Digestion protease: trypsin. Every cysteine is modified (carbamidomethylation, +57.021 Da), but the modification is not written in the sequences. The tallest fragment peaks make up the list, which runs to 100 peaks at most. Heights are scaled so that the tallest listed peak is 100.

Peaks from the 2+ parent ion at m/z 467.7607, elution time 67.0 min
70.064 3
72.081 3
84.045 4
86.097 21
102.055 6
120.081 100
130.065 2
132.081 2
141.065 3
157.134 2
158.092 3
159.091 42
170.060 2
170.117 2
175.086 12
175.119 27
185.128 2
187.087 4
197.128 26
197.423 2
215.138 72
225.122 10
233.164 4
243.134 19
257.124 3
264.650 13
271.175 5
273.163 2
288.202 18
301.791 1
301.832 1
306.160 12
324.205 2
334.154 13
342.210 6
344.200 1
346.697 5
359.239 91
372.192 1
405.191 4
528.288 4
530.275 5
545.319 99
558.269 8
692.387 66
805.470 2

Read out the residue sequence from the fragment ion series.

The precursor is at m/z 467.7607, its charge is 2+, and its neutral mass is 933.507 Da.

Beginning at water plus a proton (19.018), read the y ions from the C-terminus:
y1 175.119: +156.101 = R
y2 288.202: +113.083 = L/I
y3 359.239: +71.037 = A
y4 545.319: +186.080 = W
y5 692.387: +147.068 = F
y6 805.470: +113.083 = L/I
Mass difference, last y ion to MH+: 129.04 = E

The matching sequence is ELFWALR, which has a calculated mass of 933.507 Da. Note that the steps do not separate L from I.

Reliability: 99%
Fragment ions: 120.081 [imm. F], 545.319 [y4], 359.239 [y3], 215.138 [a2], 692.387 [y5], 159.091 [imm. W], 175.119 [y1], 86.097 [imm. L/I], 243.134 [b2], 288.202 [y2], 334.154 [int FW], 264.650 [y4-17^2+], 306.160 [int FW-28], 225.122 [b2-18], 558.269 [b4-18], 102.055 [a1], 342.210 [y3-17], 346.697 [y5^2+], 271.175 [y2-17], 84.045 [imm. E-18], 528.288 [y4-17], 405.191 [int FWA], 158.092 [y1-17], 157.134 [int AL-28], 273.163 [y4^2+], 805.470 [y6], 185.128 [int AL], 372.192 [b3-18]